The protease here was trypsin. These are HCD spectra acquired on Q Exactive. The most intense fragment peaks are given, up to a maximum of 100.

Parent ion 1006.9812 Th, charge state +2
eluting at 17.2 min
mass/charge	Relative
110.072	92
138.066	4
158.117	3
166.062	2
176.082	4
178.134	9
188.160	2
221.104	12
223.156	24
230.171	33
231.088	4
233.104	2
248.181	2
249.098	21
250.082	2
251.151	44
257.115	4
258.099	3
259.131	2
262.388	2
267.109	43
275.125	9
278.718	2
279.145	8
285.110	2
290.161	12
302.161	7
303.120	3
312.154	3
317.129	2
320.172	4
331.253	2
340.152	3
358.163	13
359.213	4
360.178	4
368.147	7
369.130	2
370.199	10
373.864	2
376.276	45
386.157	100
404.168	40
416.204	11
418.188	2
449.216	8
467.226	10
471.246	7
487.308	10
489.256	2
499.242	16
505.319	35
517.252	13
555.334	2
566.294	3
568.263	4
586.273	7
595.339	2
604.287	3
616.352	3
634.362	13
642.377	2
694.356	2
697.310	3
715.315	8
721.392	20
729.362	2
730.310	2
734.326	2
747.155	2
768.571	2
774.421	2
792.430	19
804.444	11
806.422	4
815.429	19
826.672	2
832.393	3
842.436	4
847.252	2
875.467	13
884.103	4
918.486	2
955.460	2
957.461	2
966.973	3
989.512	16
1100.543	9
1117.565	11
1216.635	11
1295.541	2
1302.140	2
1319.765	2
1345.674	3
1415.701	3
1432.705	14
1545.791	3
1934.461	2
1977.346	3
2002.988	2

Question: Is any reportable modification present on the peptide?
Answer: Modified: yes (oxidation on M10 and a TMT 6/10/11-plex tag on K15).

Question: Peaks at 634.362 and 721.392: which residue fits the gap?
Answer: The step is 87.030; serine (S) has residue mass 87.032 and matches it.

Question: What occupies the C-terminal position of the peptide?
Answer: The residue is lysine (K).

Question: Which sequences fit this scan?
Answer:
1) EHHLSEVQNM(ox)ASEEK(tmt) - very high

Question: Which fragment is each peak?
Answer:
| m/z | ion |
|---|---|
| 110.072 | imm. H |
| 223.156 | internal-HL-CO |
| 230.171 | intact tag |
| 249.098 | b2-H2O |
| 251.151 | internal-HL |
| 267.109 | b2 |
| 275.125 | internal-HH |
| 376.276 | y1 |
| 386.157 | b3-H2O |
| 404.168 | b3 |
| 467.226 | internal-HLSE |
| 487.308 | y2-H2O |
| 489.256 | a4 |
| 499.242 | b4-H2O |
| 505.319 | y2 |
| 517.252 | b4 |
| 586.273 | b5-H2O |
| 604.287 | b5 |
| 616.352 | y3-H2O |
| 634.362 | y3 |
| 715.315 | b6-H2O |
| 721.392 | y4 |
| 774.421 | y5-H2O |
| 792.430 | y5 |
| 832.393 | b7 |
| 875.467 | y6-CH4SO |
| 989.512 | y7-CH4SO |
| 1117.565 | y8-CH4SO |
| 1216.635 | y9-CH4SO |
| 1345.674 | y10-CH4SO |
| 1432.705 | y11-CH4SO |
| 1545.791 | y12-CH4SO |

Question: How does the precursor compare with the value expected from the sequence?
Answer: Referenced to the computed m/z of 1006.9809, the error is +0.3 ppm.

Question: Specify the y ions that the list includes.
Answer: y1, y2, y3, y4 and y5.

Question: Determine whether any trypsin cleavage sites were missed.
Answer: No, none.

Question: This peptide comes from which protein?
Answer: Isocitrate dehydrogenase [NAD] subunit, mitochondrial (Idh3b, Q91VA7), residues 81 to 95.